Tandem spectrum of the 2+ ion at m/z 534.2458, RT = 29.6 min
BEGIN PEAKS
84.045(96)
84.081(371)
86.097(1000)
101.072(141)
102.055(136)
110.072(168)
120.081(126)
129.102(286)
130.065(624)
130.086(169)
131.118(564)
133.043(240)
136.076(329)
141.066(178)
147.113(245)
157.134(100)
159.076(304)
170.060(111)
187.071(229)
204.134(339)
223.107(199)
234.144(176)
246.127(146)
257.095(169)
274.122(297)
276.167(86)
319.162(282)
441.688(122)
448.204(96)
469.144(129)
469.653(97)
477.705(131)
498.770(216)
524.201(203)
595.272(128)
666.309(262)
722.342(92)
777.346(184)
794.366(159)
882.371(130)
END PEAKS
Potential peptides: {"LC(cam)QAFEN(deam)GK": 0.99}
Chemical formula: C45H70N12O16S
Calculated monoisotopic mass: 1066.4753 Da
Intensity explained: 53%
Cleavages seen: 8 of 8
Order not fixed by the main ion series: none
Labelled peaks:
84.045 immonium E-H2O
84.081 immonium K-NH3
86.097 immonium L/I
101.072 immonium Q
102.055 immonium E
120.081 immonium F
129.102 y1-H2O
130.086 y1-NH3
133.043 immonium C(cam)
147.113 y1
204.134 y2
246.127 a2
274.122 b2
319.162 y3
448.204 y4
477.705 y8²⁺
595.272 y5
666.309 y6
777.346 y7-NH3
794.366 y7

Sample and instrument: The biological material was derived from Homo sapiens. Recorded for this sample: material: peripheral blood mononuclear cell nuclear extract; treatment: none (nuclear proteome); extract: nuclear extract, FASP digest; method: label-free, SAX fractionation; fraction: SAX pH 6. The digestion used trypsin. Fragmentation was carried out by HCD.